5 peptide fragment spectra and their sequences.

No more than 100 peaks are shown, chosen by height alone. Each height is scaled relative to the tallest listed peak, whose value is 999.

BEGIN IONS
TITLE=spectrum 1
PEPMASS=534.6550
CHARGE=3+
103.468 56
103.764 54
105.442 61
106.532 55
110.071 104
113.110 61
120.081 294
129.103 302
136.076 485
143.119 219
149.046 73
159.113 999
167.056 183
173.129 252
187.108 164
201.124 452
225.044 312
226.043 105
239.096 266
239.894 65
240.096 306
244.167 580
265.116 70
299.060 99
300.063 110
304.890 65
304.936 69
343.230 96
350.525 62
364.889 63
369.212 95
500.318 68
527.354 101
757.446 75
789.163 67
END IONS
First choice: SVSLLPTTYIAIVPK (prob. 0.90)
Monoisotopic mass: 1600.9440 Da | Precursor mass error: -0.5 ppm | Precursor neutral mass: 1600.943 Da
Peaks accounted for: 244.167 y2, 343.230 y3, 527.354 y5, 187.108 b2, 500.318 b5, 129.103 y1-H2O, 369.212 b4-H2O, 159.113 a2, 136.076 Imm-Y

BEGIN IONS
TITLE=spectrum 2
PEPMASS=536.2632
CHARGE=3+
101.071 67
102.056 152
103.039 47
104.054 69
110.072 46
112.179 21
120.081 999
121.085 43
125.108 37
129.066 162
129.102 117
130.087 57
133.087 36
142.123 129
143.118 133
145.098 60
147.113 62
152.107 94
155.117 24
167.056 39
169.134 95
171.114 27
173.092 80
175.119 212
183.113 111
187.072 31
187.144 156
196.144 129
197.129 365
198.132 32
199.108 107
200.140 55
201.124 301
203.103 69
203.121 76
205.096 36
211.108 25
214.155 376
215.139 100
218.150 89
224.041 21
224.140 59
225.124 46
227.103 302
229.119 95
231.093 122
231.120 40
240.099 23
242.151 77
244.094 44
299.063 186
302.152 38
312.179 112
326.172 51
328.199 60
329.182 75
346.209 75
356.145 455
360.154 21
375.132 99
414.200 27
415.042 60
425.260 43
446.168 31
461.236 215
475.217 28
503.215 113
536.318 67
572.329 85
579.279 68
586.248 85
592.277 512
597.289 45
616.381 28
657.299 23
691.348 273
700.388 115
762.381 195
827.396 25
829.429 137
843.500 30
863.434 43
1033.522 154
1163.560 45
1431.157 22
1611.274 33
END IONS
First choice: QIPEEFTAVMDQAK (prob. 0.99)
Monoisotopic mass: 1605.7709 Da | Precursor mass error: -1.9 ppm | Precursor neutral mass: 1605.768 Da
Peaks accounted for: 147.113 y1, 218.150 y2, 346.209 y3, 461.236 y4, 231.120 y4++, 592.277 y5, 691.348 y6, 762.381 y7, 863.434 y8, 242.151 b2, 597.289 b5, 129.102 y1-H2O, 130.087 y1-NH3, 200.140 y2-H2O, 201.124 y2-NH3, 328.199 y3-H2O, 329.182 y3-NH3, 224.140 b2-H2O, 225.124 b2-NH3, 579.279 b5-H2O, 827.396 b7-H2O, 101.071 a1, 214.155 a2, 143.118 int AV-CO, 145.098 int TA-CO, 171.114 int AV, 173.092 int TA, 199.108 int PE-CO, 227.103 int PE, 244.094 int DQ, 302.152 int AVM, 356.145 int PEE, 375.132 int MDQ, 446.168 int MDQA, 503.215 int PEEF, 102.056 Imm-E, 104.054 Imm-M, 120.081 Imm-F, 121.085 Imm-F 13C

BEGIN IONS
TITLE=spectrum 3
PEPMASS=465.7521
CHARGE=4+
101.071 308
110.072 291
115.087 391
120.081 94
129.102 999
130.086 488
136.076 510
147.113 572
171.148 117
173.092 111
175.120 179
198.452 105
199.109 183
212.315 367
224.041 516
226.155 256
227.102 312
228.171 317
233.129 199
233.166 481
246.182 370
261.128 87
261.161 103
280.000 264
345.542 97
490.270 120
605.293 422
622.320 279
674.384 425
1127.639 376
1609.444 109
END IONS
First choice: KPYTDQPEIKREEVK (prob. 0.90)
Monoisotopic mass: 1858.9789 Da | Precursor mass error: +0.2 ppm | Precursor neutral mass: 1858.979 Da
Peaks accounted for: 147.113 y1, 246.182 y2, 1127.639 y9, 226.155 b2, 490.270 b4, 605.293 b5, 129.102 y1-H2O, 130.086 y1-NH3, 228.171 y2-H2O, 101.071 Imm-Q, 136.076 Imm-Y

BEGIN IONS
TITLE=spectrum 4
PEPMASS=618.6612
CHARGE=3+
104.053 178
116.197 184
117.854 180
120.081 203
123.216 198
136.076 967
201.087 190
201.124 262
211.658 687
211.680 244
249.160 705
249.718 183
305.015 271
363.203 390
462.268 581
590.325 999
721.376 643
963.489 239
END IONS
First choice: YITVTELAELMQVSTR (prob. 0.90)
Monoisotopic mass: 1852.9605 Da | Precursor mass error: +0.7 ppm | Precursor neutral mass: 1852.962 Da
Peaks accounted for: 363.203 y3, 462.268 y4, 590.325 y5, 721.376 y6, 963.489 y8, 249.160 a2, 201.087 int AE, 201.124 int TV, 104.053 Imm-M, 136.076 Imm-Y

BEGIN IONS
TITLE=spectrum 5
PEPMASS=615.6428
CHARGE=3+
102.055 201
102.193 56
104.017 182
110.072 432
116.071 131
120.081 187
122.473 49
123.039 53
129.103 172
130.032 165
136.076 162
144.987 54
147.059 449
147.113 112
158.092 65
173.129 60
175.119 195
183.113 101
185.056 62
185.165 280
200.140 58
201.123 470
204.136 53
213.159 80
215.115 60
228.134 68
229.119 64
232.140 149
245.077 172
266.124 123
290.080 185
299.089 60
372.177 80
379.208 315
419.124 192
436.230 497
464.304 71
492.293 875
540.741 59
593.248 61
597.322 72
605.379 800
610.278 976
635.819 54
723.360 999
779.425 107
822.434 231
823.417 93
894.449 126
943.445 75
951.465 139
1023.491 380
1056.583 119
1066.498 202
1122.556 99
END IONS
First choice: HGALLIC[+71.0371]DEVIC[+71.0371]GFGR (prob. 0.90)
Precursor neutral mass: 1843.907 Da
Peaks accounted for: 175.119 y1, 232.140 y2, 436.230 y4, 610.278 y5, 723.360 y6, 822.434 y7, 951.465 y8, 1066.498 y9, 266.124 b3, 379.208 b4, 492.293 b5, 605.379 b6, 779.425 b7, 894.449 b8, 1023.491 b9, 1122.556 b10, 158.092 y1-NH3, 215.115 y2-NH3, 593.248 y5-NH3, 185.165 int VI-CO, 201.123 int EV-CO, 213.159 int VI, 229.119 int EV, 245.077 int DE, 290.080 int C[+71.0371]D, 419.124 int C[+71.0371]DE, 102.055 Imm-E, 110.072 Imm-H, 120.081 Imm-F

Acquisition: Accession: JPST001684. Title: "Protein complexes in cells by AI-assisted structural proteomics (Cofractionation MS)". The sample comes from Bacillus subtilis subsp. subtilis str. 168. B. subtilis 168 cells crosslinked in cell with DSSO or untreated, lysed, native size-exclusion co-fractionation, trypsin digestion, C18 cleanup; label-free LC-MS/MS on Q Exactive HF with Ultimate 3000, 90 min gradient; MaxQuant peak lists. Proteolysis was carried out with trypsin.